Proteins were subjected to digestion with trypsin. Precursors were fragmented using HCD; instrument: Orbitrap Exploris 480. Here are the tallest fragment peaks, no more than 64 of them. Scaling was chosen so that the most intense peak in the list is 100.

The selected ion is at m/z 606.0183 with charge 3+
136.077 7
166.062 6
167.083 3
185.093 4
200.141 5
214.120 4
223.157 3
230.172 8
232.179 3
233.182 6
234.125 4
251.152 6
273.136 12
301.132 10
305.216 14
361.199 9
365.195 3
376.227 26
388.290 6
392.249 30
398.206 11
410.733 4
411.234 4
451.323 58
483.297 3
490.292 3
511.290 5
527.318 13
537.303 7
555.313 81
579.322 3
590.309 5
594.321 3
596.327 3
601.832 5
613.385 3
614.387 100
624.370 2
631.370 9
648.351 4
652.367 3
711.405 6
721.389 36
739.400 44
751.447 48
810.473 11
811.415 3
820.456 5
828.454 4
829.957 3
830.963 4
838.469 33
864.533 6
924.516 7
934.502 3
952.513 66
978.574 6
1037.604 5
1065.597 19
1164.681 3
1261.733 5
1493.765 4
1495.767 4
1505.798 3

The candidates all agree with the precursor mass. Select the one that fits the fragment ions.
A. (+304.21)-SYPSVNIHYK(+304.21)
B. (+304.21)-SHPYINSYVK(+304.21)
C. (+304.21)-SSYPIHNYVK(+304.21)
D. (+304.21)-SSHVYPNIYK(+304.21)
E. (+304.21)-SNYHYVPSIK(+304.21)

Best fit: A
Looking at matched b and y ions, we get 17 for A, 2 for B, 3 for C, 4 for D and 2 for E.

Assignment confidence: secure
What each peak is: 614.387 y2; 555.313 b2; 952.513 b6; 451.323 y1; 751.447 y3; 739.400 b4; 721.389 b4-H2O; 838.469 b5; 392.249 b1; 376.227 y3^2+; 1065.597 b7; 305.216 intact tag; 527.318 a2; 273.136 int. HY-CO; 810.473 a5; 398.206 int. PSVN; 301.132 int. HY; 631.370 y8^2+; 924.516 a6; 136.077 imm Y; 537.303 b2-H2O; 711.405 a4; 251.152 int. IH; 864.533 y4; 978.574 y5; 511.290 int. PSVNI; 1261.733 y8; 1037.604 a7; 601.832 b8^2+; 820.456 b5-H2O; 214.120 int. VN; 185.093 int. PS; 648.351 int. PSVNIH; 167.083 int. PS-H2O; 365.195 int. NIH; 652.367 b3; 934.502 b6-H2O; 223.157 int. IH-CO; 1164.681 y7; 624.370 a3